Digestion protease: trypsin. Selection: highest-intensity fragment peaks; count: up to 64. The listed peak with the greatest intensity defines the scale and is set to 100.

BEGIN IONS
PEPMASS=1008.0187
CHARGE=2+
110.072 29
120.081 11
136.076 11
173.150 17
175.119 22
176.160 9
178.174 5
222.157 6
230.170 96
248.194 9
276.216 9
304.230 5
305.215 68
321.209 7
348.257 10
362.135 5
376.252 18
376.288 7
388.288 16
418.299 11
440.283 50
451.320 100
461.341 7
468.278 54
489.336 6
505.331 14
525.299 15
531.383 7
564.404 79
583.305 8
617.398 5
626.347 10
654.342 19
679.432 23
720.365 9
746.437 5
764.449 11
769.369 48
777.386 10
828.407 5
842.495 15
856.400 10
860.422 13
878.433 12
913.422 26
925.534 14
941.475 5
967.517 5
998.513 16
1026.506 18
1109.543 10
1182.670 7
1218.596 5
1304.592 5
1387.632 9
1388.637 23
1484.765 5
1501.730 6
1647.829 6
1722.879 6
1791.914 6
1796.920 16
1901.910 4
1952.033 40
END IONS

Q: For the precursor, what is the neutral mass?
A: Computed: 2014.023 Da. Method: (m/z − 1.00728) × 2.

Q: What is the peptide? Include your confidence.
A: (+304.21)-YGEDSGLM(+15.99)YDLK(+304.21)
How sure: 99%
Competing matches: -

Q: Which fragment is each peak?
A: 451.320: y(1), 564.404: y(2), 305.215: whole tag, 468.278: b(1), 440.283: a(1), 769.369: b(4), 913.422: b(6), 679.432: y(3), 654.342: b(3), 1026.506: b(7), 998.513: a(7), 525.299: b(2), 842.495: y(4), 925.534: y(5)-CH4SO, 136.076: Y immonium, 626.347: a(3), 856.400: b(5), 1109.543: b(8)-CH4SO, 1387.632: b(10)-CH4SO, 1182.670: y(8)-CH4SO, 828.407: a(5)

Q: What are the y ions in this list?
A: y1, y2, y3 and y4.

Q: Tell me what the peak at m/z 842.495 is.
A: m/z 842.495 corresponds to y(4), i.e. the last 4 residues (YDLK), charge 1+.

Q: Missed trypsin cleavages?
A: Zero missed sites.